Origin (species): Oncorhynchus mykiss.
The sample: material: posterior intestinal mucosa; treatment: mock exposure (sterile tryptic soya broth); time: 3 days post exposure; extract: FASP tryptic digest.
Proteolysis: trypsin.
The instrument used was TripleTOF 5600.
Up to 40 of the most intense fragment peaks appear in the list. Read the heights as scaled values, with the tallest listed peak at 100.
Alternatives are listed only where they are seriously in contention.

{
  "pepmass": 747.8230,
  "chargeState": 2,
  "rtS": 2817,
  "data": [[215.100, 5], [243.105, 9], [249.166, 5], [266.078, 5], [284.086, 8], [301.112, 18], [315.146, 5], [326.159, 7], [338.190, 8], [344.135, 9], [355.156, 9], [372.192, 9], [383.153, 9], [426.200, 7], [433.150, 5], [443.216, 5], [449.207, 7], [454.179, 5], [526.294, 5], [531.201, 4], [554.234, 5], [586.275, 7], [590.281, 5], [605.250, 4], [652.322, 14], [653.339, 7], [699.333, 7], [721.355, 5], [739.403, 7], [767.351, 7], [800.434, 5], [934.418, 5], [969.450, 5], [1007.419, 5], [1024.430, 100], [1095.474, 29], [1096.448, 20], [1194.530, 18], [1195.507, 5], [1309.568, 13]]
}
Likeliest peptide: GQDVAPC[Carbamidomethyl]DWYQR
Certainty: very strong, 99%
Modified residues: carbamidomethylation on C7 | Formula: C64H91N19O21S | Calculated mass: 1493.6358 Da | Precursor error: -2.9 ppm | Backbone bonds with an ion: 6 of 11 | Observed mass: 1493.631 Da | Residues the ladder does not order: G1-Q2, P6-C7, W9-R12
Annotation: b3-NH3 (284.086) | b3 (301.112) | b4-NH3 (383.153) | y4 (652.322) | y5 (767.351) | y7-NH3 (1007.419) | y7 (1024.430) | y8 (1095.474) | y9 (1194.530) | y10 (1309.568)